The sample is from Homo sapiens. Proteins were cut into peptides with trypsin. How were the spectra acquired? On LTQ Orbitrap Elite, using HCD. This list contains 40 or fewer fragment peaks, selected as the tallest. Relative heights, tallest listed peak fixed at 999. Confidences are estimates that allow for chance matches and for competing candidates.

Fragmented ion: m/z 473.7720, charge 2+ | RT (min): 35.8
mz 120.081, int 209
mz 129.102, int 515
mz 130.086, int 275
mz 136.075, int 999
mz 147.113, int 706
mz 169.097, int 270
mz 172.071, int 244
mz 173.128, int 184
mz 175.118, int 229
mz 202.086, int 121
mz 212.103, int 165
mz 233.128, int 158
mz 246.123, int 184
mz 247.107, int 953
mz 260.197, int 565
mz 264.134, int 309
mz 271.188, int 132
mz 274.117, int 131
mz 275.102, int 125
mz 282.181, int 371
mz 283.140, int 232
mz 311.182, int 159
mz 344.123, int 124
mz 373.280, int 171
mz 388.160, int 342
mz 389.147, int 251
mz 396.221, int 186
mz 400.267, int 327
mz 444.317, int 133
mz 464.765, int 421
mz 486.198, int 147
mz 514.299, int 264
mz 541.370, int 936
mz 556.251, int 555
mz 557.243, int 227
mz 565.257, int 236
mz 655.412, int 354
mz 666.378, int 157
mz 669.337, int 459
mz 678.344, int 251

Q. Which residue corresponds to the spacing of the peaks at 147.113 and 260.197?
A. They sit 113.084 apart, and that matches leucine or isoleucine (L/I) (residue mass 113.084).

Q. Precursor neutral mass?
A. That works out to 945.529 Da: (m/z − 1.00728) × 2.

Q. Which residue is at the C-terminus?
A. That is lysine (K).

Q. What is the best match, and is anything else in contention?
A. QYNPAIIK, confident

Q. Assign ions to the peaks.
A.
147.113,y1
260.197,y2
373.280,y3
444.317,y4
541.370,y5
271.188,y5^2
655.412,y6
129.102,y1-H2O
130.086,y1-NH3
274.117,b2-H2O
275.102,b2-NH3
388.160,b3-H2O
389.147,b3-NH3
486.198,b4-NH3
556.251,b5-H2O
669.337,b6-H2O
264.134,a2
464.765,parent-H2O^2
169.097,internal PA
212.103,internal NP
282.181,internal PAI
283.140,internal NPA
396.221,internal NPAI
136.075,immonium Y

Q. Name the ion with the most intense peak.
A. The peak at m/z 136.075 comes from immonium Y, that is, the immonium ion of tyrosine.

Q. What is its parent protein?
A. Complement component C8 beta chain (C8B, P07358), residues 457 to 464.